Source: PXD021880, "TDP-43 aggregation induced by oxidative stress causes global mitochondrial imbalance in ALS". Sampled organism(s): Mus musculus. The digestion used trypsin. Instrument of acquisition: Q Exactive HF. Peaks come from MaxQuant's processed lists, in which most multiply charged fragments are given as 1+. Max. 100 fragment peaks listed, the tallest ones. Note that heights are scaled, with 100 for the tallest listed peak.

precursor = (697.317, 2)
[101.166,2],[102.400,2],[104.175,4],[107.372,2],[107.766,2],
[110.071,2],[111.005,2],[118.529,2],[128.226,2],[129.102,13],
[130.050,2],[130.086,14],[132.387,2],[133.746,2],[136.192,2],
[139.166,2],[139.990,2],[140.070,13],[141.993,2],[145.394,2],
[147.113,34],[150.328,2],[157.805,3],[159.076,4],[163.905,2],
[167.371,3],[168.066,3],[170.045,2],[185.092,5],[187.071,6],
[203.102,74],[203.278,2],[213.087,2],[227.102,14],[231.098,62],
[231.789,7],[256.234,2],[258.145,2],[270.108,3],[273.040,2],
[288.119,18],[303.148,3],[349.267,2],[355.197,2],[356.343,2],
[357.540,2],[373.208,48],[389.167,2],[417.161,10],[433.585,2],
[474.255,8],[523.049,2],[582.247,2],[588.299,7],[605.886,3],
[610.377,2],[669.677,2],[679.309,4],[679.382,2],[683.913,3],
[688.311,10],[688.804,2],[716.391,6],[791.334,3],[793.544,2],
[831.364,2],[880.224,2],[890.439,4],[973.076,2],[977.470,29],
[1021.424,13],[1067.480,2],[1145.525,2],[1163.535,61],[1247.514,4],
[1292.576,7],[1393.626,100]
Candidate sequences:
#1 TEGESC[+71.0371]KNTPEK - 0.90
Mods: propionamide on C6 | Molecular formula: C55H92N16O24S | Monoisotopic mass: 1392.6191 Da | Share of listed intensity explained: 83% | Bonds covered: 10 of 11 | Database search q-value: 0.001 | Observed mass: 1392.619 Da
Marked peaks:
* 147.113 = y1
* 373.208 = y3
* 474.255 = y4
* 588.299 = y5
* 716.391 = y6
* 890.439 = y7
* 977.470 = y8
* 1163.535 = y10
* 1292.576 = y11
* 231.098 = b2
* 288.119 = b3
* 417.161 = b4
* 1021.424 = b9
* 1247.514 = b11
* 129.102 = y1-H2O
* 130.086 = y1-NH3
* 258.145 = y2-H2O
* 355.197 = y3-H2O
* 1145.525 = y10-H2O
* 213.087 = b2-H2O
* 270.108 = b3-H2O
* 203.102 = a2
* 389.167 = a4
* 688.311 = precursor-H2O 2+
* 688.804 = precursor-NH3 2+
* 1393.626 = precursor
* 159.076 = internal EG-CO
* 187.071 = internal EG
* 227.102 = internal PE
* 303.148 = internal C[+71.0371]K